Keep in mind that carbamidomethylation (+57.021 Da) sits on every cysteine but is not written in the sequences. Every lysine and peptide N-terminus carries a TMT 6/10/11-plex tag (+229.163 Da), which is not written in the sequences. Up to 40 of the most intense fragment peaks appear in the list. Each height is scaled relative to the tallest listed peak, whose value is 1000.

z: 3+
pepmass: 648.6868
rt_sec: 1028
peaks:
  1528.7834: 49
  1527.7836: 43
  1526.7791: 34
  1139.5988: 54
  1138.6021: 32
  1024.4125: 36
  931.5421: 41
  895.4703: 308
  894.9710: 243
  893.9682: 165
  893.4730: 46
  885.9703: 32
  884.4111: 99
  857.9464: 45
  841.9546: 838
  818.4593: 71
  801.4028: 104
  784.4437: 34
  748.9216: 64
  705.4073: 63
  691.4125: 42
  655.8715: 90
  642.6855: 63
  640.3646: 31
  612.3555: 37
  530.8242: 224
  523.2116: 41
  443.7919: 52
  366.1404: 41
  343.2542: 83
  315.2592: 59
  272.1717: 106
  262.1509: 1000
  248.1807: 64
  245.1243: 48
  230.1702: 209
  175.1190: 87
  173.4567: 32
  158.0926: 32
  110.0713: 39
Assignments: 175.1190 [y1 +R]; 262.1509 [y2 +S]; 884.4111 [y8]; 801.4028 [y13^2]; 343.2542 [b1 +I]; 530.8242 [b6^2]; 612.3555 [b7^2 +Y]; 655.8715 [b8^2 +S]; 705.4073 [b9^2 +V]; 748.9216 [b10^2 +S]; 784.4437 [b11^2 +A]; 841.9546 [b12^2 +N[+0.9840]]; 158.0926 [y1-NH3]; 245.1243 [y2-NH3]; 315.2592 [a1]; 642.6855 [p-H2O^3]; 230.1702 [tag ion]
ID: ITSGKDYSVSAN[+0.9840]SR (99%)
Modified residues: deamidation on N12
Molecular formula: C77[13C]8H140N20[15N]2O29
Precursor error: +1.0 ppm
Bond coverage: 9 of 13
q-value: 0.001
From protein: L-lactate dehydrogenase C chain (LDHC, P07864)
Position in protein: 77-90
Organism: Homo sapiens
Measured neutral mass: 1943.039 Da
Residues whose order the peaks leave open: T2-D6

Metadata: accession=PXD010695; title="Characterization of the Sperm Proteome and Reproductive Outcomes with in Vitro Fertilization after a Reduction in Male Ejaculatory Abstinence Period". This one is from Homo sapiens. Digestion of the proteins employed trypsin. Peptides were fragmented with HCD and the spectra were recorded on Orbitrap Fusion.